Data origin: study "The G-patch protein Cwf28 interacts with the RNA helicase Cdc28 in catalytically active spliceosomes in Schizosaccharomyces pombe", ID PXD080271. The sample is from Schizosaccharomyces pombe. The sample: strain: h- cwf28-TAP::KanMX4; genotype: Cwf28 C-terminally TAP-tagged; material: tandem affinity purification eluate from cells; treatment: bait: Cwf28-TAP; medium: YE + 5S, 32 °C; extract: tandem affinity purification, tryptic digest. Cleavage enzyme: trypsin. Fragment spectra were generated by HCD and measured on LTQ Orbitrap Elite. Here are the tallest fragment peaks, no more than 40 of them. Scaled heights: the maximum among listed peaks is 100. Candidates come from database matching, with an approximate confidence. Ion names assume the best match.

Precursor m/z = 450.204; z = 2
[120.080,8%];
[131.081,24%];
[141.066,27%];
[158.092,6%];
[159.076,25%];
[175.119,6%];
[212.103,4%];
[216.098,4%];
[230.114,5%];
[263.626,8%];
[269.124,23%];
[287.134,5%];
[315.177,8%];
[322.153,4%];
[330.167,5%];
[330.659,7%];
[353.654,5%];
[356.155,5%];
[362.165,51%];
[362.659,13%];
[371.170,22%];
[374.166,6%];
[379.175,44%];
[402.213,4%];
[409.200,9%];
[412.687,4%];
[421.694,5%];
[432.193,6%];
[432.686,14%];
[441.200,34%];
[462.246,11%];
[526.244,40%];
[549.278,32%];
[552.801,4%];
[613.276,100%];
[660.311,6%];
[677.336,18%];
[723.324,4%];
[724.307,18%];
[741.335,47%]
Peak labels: Imm-F = 120.08, a2 = 131.08, b2-H2O = 141.07, y1-NH3 = 158.09, b2 = 159.08, y1 = 175.12, internal TQ-H2O = 212.10, internal QS = 216.10, internal TQ = 230.11, y4 2+ = 263.63, b3-H2O = 269.12, b3 = 287.13, y3-CH4SO = 315.18, y2 = 322.15, b4-H2O = 356.16, y6-H2O 2+ = 362.17, y6-NH3 2+ = 362.66, y6 2+ = 371.17, b4 = 374.17, y3 = 379.18, y7-H2O 2+ = 412.69, y7 2+ = 421.69, p-H2O 2+ = 441.20, y4-CH4SO = 462.25, y4 = 526.24, y5-CH4SO = 549.28, y5 = 613.28, y6-CH4SO = 677.34, y6-H2O = 723.32, y6-NH3 = 724.31, y6 = 741.34
Candidate: GTQSFGM(+15.99)R, probability 99%
Modifications: oxidation on M7
Calculated monoisotopic mass: 898.3967 Da
Matched intensity: 91%
Backbone bonds with an ion: 7 of 7
Residues the ladder does not order: none